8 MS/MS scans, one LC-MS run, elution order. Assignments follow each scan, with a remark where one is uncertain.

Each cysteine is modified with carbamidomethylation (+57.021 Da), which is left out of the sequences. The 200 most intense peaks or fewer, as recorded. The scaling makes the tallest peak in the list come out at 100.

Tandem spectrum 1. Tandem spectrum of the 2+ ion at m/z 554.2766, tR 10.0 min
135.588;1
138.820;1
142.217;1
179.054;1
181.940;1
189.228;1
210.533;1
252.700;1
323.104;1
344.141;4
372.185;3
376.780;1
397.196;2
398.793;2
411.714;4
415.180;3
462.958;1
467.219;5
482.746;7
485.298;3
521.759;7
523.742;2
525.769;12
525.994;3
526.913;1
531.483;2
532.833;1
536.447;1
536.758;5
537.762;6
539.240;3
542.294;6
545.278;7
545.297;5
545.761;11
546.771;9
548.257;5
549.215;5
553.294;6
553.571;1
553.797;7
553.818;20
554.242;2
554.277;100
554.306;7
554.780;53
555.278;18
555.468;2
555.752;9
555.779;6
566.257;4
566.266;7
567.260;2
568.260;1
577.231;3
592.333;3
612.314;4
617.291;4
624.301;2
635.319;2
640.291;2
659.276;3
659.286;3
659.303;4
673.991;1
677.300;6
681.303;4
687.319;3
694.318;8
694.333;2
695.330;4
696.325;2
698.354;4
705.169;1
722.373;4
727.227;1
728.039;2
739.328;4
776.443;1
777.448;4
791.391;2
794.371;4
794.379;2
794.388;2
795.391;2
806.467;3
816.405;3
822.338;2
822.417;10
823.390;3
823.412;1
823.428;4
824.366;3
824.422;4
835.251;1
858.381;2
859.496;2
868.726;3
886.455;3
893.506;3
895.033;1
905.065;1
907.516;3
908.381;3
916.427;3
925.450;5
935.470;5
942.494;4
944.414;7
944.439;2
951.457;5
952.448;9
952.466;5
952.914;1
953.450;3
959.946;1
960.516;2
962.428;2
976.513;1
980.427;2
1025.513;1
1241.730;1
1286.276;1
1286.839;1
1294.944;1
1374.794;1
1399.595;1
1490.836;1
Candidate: GVEKQNSSMK - low
Ions assigned:
* 372.185 = b7(2+)
* 411.714 = y7(2+)
* 467.219 = y8-18(2+)
* 525.769 = y9(2+)
* 542.294 = b5
* 545.278 = precursor-18(2+)
* 545.761 = precursor-17(2+)
* 548.257 = y5-18
* 554.277 = precursor(2+)
* 554.780 = precursor(2+) 13C
* 555.278 = precursor(2+) 13C2
* 555.779 = precursor(2+) 13C3
* 566.257 = y5
* 567.260 = y5 13C
* 568.260 = y5 13C2
* 677.300 = y6-17
* 694.318 = y6
* 822.417 = y7
* 944.414 = b9-17
* 951.457 = y8
* 952.466 = y8 13C

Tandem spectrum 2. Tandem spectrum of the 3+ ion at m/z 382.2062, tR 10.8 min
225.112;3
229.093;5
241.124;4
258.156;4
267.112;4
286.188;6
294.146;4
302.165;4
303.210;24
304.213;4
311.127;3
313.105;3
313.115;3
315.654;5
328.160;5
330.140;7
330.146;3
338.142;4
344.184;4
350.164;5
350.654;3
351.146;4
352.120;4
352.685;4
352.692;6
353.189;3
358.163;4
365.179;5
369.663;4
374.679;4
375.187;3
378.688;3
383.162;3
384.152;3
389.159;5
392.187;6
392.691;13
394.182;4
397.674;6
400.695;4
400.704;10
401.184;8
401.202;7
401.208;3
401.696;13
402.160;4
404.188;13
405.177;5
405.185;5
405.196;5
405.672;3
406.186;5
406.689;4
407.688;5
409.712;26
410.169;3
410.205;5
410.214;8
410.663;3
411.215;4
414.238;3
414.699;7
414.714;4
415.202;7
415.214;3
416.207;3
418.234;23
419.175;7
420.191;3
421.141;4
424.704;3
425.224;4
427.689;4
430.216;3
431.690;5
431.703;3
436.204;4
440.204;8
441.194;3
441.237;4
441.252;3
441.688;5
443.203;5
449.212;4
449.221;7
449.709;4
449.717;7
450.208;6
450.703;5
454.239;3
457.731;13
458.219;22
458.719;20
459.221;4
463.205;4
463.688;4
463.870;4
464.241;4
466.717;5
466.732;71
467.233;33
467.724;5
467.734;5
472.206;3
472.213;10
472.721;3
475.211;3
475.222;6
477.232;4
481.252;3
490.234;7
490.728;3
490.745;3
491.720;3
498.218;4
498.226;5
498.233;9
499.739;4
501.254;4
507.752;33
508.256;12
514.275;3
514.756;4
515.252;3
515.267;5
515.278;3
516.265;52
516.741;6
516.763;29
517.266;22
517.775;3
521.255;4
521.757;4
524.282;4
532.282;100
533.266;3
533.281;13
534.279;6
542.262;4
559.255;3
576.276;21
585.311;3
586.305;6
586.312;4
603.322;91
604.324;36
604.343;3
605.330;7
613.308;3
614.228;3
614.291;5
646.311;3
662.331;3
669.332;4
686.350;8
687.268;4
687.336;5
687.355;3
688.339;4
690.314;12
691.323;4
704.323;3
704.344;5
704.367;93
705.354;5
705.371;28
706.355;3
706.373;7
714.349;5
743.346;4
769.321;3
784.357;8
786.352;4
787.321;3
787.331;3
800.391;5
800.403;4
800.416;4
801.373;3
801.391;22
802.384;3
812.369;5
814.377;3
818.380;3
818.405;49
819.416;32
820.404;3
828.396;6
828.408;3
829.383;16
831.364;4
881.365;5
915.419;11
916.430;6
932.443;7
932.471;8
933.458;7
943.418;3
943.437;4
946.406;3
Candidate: no peptide assigned

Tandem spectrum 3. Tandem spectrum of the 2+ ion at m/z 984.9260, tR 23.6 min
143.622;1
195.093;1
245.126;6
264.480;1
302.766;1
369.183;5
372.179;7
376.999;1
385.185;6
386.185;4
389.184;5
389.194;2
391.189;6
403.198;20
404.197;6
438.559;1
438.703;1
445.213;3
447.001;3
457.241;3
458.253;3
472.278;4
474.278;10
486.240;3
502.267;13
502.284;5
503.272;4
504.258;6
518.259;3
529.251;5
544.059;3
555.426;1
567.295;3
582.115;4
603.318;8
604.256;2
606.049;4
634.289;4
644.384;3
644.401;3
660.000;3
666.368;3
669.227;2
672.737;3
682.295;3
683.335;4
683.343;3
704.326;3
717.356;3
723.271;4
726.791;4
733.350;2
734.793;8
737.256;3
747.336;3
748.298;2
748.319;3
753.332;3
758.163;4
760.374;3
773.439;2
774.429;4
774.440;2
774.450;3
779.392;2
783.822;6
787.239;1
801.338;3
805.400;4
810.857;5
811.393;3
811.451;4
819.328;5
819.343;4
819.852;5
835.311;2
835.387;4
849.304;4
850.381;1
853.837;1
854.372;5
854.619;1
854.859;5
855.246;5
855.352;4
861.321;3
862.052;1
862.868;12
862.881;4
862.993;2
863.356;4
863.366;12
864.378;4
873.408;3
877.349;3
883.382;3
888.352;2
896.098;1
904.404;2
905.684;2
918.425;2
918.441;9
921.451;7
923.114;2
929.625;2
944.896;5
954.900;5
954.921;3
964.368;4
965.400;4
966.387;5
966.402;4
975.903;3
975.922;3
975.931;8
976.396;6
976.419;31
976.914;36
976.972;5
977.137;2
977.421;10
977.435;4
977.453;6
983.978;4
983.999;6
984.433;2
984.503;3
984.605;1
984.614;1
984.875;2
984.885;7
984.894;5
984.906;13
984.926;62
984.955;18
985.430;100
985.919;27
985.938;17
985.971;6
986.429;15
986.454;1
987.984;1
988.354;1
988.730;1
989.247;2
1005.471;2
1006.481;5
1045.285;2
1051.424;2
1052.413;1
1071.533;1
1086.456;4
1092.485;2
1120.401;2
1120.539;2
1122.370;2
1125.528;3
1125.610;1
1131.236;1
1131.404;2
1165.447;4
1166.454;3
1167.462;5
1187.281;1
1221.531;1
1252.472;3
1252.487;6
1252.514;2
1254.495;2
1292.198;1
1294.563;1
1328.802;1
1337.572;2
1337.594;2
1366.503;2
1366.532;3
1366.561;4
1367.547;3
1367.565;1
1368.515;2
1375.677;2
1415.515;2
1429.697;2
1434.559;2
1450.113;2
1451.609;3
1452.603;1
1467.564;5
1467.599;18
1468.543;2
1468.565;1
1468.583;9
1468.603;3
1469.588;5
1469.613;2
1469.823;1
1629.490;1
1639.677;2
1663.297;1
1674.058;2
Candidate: MISAVTNSNSSEDDEQNK - very high
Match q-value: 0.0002; Protein: MPN domain-containing protein (NEF87_000841, A0ABY6HMB3); Location: 136-153
Ions assigned:
* 372.179 = y3-17
* 385.185 = b4-18
* 403.198 = b4
* 502.267 = b5
* 503.272 = b5 13C
* 518.259 = y4
* 603.318 = b6
* 717.356 = b7
* 748.319 = y6
* 783.822 = y14(2+)
* 819.343 = y15(2+)
* 862.868 = y16(2+)
* 877.349 = y7
* 918.441 = b9
* 964.368 = y8
* 975.922 = precursor-18(2+)
* 976.419 = precursor-17(2+)
* 976.914 = precursor-17(2+) 13C
* 977.421 = precursor-17(2+) 13C2
* 984.926 = precursor(2+)
* 985.430 = precursor(2+) 13C
* 985.938 = precursor(2+) 13C2
* 1005.471 = b10
* 1051.424 = y9
* 1092.485 = b11
* 1165.447 = y10
* 1166.454 = y10 13C
* 1221.531 = b12
* 1252.487 = y11
* 1366.532 = y12
* 1367.547 = y12 13C
* 1434.559 = b14-17
* 1451.609 = b14
* 1452.603 = b14 13C
* 1467.599 = y13

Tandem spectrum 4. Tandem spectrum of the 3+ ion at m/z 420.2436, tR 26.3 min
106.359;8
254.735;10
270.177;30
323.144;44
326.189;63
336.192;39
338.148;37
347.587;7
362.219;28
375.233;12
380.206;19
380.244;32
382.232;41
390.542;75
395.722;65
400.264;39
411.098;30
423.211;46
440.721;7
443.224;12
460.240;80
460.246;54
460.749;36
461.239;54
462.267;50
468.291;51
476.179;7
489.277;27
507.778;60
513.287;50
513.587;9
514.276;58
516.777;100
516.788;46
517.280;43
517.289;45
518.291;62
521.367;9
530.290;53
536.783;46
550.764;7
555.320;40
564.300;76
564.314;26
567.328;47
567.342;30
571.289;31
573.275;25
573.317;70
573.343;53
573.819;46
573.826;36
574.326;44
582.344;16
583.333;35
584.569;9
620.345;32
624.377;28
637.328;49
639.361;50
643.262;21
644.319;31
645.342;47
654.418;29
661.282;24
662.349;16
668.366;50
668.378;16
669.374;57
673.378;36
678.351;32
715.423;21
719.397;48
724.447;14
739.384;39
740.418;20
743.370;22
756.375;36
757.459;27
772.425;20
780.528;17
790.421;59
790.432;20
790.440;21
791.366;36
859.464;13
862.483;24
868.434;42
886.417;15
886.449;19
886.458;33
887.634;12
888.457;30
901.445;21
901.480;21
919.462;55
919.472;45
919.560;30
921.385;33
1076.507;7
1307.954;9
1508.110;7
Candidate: ILLEAHNAHLK - high
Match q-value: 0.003; Protein: Bifunctional protein GlmU (NEF87_003478, A0ABY6HV18); Location: 271-281
Ions assigned:
* 395.722 = y7(2+)
* 460.240 = y8(2+)
* 468.291 = y4
* 507.778 = y9-18(2+)
* 516.788 = y9(2+)
* 517.289 = y9(2+) 13C
* 564.314 = y10-18(2+)
* 573.317 = y10(2+)
* 573.819 = y10(2+) 13C
* 574.326 = y10(2+) 13C2
* 582.344 = y5
* 719.397 = y6
* 790.432 = y7
* 862.483 = b8
* 901.480 = y8-18
* 919.472 = y8

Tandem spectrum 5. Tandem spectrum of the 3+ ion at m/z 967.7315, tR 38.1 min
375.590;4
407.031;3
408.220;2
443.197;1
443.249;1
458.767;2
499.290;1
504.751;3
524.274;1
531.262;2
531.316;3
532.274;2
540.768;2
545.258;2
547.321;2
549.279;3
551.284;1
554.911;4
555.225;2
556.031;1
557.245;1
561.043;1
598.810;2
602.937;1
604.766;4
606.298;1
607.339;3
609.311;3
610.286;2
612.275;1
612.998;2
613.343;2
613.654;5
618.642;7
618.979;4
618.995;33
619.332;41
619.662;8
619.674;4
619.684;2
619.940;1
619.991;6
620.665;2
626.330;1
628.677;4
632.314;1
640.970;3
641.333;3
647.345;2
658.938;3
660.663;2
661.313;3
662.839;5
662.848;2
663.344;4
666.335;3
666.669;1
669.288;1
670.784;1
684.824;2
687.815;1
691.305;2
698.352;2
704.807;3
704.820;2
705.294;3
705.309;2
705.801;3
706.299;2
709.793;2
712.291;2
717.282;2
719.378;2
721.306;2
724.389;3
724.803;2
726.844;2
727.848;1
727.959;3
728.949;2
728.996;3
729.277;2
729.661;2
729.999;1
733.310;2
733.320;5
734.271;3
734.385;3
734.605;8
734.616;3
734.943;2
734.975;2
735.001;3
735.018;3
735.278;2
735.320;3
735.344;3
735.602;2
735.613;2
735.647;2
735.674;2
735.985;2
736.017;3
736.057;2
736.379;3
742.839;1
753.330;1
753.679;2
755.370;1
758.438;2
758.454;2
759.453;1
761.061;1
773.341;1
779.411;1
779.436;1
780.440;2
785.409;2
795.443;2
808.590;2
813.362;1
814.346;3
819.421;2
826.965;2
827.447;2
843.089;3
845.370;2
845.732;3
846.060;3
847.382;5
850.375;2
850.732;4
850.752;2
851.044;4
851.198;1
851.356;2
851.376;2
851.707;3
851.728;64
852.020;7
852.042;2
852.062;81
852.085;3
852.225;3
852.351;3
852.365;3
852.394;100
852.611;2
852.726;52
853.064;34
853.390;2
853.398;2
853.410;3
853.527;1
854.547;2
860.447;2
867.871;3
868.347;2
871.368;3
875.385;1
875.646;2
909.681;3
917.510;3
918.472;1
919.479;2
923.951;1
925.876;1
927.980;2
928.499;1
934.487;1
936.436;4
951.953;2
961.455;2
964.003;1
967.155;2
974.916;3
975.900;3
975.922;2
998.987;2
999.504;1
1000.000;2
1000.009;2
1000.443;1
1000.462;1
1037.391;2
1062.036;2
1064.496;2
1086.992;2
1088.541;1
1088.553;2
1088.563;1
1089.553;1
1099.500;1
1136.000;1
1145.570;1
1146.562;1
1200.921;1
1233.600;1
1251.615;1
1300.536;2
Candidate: unidentified

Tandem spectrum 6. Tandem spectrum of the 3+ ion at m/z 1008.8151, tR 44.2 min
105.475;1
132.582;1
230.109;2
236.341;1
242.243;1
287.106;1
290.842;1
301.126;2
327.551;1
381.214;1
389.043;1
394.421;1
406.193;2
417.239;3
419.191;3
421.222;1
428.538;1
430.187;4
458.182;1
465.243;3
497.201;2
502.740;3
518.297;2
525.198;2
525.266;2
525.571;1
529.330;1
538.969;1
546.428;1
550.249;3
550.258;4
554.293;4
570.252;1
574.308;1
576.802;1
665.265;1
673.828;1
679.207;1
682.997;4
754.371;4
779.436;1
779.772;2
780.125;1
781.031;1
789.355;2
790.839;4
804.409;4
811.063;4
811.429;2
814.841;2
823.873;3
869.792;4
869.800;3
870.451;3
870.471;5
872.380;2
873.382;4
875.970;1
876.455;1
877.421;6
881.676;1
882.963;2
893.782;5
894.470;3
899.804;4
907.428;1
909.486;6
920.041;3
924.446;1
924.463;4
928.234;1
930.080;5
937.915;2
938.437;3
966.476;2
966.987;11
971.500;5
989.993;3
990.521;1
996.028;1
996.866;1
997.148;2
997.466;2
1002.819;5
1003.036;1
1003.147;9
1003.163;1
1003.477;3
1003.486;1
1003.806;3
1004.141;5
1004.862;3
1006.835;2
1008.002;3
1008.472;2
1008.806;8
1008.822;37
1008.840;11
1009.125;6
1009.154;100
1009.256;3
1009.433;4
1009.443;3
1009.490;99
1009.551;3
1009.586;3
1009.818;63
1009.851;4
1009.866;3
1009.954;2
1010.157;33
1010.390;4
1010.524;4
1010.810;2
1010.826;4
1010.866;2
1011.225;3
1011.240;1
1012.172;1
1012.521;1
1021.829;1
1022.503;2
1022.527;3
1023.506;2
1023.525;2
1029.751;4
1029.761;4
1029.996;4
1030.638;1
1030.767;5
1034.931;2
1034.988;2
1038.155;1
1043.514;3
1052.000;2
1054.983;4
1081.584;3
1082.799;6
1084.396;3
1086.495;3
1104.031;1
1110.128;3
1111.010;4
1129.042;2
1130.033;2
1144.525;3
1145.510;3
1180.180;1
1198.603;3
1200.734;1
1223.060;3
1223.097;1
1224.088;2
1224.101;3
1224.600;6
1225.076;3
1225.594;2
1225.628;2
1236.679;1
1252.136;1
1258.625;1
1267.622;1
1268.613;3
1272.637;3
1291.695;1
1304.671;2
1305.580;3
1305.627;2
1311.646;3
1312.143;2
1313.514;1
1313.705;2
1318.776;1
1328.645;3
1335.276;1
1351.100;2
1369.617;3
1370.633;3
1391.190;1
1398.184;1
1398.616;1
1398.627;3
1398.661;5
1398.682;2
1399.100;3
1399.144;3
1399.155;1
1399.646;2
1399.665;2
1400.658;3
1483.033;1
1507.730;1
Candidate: TQSSSSPQNETLKEEDIQVDEVYEIR - very low
Ions assigned:
* 230.109 = b2
* 417.239 = y3
* 754.371 = y12(2+)
* 823.873 = b15(2+)
* 872.380 = b16-18(2+)
* 937.915 = b17(2+)
* 989.993 = y16(2+)
* 1002.819 = precursor-18(3+)
* 1003.147 = precursor-18(3+) 13C
* 1003.477 = precursor-18(3+) 13C2
* 1003.486 = precursor-18(3+) 13C2
* 1003.806 = precursor-18(3+) 13C3
* 1008.806 = precursor(3+)
* 1022.527 = y8
* 1023.525 = y8 13C
* 1223.060 = b22(2+)
* 1224.101 = y20(2+)
* 1224.600 = y20(2+) 13C
* 1258.625 = y21-18(2+)
* 1267.622 = y21(2+)
* 1398.184 = y24(2+)
* 1507.730 = y12

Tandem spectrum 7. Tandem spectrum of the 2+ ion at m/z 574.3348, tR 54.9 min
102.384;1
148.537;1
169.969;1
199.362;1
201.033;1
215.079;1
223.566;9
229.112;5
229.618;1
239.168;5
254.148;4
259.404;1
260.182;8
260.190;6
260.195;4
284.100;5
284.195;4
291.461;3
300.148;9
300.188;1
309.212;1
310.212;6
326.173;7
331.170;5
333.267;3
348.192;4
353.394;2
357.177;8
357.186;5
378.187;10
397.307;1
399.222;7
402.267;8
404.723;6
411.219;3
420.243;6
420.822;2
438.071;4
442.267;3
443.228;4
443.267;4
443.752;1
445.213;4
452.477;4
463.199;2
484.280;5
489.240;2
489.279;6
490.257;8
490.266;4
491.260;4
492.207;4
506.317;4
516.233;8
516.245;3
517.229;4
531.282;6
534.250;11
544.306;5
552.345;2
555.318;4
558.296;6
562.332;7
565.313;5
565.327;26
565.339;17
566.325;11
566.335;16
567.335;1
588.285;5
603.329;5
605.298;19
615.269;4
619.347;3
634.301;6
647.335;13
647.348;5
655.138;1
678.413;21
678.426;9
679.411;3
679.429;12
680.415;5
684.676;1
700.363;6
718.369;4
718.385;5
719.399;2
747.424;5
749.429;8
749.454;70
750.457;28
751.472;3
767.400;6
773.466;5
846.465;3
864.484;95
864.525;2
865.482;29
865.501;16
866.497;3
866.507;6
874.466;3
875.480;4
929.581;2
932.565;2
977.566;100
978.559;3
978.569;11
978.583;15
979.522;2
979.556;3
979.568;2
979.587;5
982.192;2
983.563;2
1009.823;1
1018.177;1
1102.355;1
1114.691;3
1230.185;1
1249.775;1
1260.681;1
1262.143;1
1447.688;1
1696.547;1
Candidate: AVIDALYAAIK - very high
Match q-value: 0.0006; Protein: Methionine aminopeptidase (NEF87_004198, A0ABY6HX14); Location: 122-132
Ions assigned:
* 260.195 = y2
* 284.195 = b3
* 348.192 = internal ALY
* 399.222 = b4
* 402.267 = y4
* 489.279 = y9(2+)
* 565.339 = y5
* 678.413 = y6
* 679.411 = y6 13C
* 749.454 = y7
* 750.457 = y7 13C
* 846.465 = y8-18
* 864.484 = y8
* 865.482 = y8 13C
* 977.566 = y9
* 978.569 = y9 13C
* 983.563 = b10-18

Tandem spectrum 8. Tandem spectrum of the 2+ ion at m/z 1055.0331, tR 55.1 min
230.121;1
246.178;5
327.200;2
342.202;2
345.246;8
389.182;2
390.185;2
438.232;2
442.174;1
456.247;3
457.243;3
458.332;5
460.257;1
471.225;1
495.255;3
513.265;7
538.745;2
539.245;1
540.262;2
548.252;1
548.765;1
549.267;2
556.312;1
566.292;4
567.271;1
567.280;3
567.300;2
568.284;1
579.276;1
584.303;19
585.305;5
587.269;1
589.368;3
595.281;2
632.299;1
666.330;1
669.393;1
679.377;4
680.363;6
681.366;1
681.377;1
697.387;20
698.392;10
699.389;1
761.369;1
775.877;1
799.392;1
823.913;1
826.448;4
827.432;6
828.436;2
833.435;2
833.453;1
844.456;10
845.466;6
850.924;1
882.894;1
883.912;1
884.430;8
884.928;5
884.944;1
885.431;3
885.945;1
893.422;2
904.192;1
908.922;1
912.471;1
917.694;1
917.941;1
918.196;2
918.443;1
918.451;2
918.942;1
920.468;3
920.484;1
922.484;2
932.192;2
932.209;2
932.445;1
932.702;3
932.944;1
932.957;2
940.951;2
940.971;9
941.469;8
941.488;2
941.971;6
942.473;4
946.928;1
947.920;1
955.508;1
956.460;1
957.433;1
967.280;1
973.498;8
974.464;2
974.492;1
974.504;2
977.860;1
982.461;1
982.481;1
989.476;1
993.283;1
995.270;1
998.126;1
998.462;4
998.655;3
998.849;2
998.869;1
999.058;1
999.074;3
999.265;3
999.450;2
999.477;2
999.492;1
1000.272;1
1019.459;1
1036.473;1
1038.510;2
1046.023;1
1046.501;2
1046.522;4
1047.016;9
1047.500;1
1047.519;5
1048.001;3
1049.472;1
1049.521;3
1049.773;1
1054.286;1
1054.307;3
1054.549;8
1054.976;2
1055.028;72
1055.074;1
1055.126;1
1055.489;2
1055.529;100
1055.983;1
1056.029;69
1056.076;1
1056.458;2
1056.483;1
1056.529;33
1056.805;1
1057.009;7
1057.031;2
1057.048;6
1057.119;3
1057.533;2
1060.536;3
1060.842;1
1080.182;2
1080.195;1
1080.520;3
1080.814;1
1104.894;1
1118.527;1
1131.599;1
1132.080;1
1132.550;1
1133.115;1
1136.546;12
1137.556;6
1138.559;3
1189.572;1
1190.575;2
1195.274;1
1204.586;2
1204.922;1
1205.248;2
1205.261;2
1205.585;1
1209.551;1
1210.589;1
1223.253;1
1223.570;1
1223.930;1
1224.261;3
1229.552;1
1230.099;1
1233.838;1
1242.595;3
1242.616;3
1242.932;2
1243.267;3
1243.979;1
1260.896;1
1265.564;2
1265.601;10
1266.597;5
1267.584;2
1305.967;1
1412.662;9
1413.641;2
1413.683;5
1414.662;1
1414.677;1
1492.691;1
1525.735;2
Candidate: EVINGALFESESDEMIVVK - very high
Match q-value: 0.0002; Protein: GTP cyclohydrolase 1 (folE, A0ABY6HWY0); Location: 45-63
Ions assigned:
* 246.178 = y2
* 327.200 = internal VIN
* 342.202 = b3
* 345.246 = y3
* 438.232 = b4-18
* 456.247 = b4
* 458.332 = y4
* 495.255 = b5-18
* 513.265 = b5
* 556.312 = a6
* 566.292 = b6-18
* 567.280 = b6-17
* 567.300 = b6-18 13C
* 568.284 = b6-17 13C
* 584.303 = b6
* 585.305 = b6 13C
* 589.368 = y5
* 669.393 = a7
* 679.377 = b7-18
* 680.363 = b7-17
* 681.366 = b7-17 13C
* 697.387 = b7
* 698.392 = b7 13C
* 699.389 = b7 13C2
* 826.448 = b8-18
* 827.432 = b8-17
* 828.436 = b8-17 13C
* 833.435 = y7
* 844.456 = b8
* 845.466 = b8 13C
* 884.430 = y16(2+)
* 884.928 = y16(2+) 13C
* 885.431 = y16(2+) 13C2
* 920.468 = y8
* 932.445 = y17-17(2+)
* 932.944 = y17-17(2+) 13C
* 940.971 = y17(2+)
* 941.469 = y17(2+) 13C
* 941.971 = y17(2+) 13C2
* 942.473 = y17(2+) 13C3
* 956.460 = b9-17
* 973.498 = b9
* 974.504 = b9 13C
* 1046.023 = precursor-18(2+)
* 1046.501 = precursor-17(2+)
* 1049.521 = y9
* 1055.028 = precursor(2+)
* 1060.536 = b10
* 1118.527 = y10-18
* 1136.546 = y10
* 1137.556 = y10 13C
* 1138.559 = y10 13C2
* 1189.572 = b11
* 1190.575 = b11 13C
* 1265.601 = y11
* 1266.597 = y11 13C
* 1412.662 = y12
* 1525.735 = y13

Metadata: Organism(s): Candidatus Lokiarchaeum ossiferum. Sample details: material: formaldehyde-crosslinked cell lysate; treatment: anti-Lokiactin antibody pull-down; extract: immunoprecipitation, on-bead digest. The protease used was trypsin. The instrument was timsTOF HT.